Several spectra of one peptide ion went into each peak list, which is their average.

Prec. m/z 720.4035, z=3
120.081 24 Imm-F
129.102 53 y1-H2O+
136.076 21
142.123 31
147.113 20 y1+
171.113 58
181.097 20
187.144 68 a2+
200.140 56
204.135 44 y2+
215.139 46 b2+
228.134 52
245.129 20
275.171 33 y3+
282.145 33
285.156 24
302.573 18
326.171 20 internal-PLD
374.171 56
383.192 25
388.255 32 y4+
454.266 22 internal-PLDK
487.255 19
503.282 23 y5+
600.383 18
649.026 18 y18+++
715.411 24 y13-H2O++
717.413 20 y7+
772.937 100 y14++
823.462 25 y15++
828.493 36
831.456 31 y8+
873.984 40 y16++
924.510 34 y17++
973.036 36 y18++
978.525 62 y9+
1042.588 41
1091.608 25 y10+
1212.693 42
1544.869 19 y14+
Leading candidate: LTPTTTPLDKIFNTIDLAGK - very high, 99%
Mods: none
Formula: C98H163N23O31
Intensity explained: 59%
Order taken from the database: L1-T2, P7-K10, T14-I15

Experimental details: In terms of species, the sample is from Escherichia coli. Precursors were fragmented using HCD.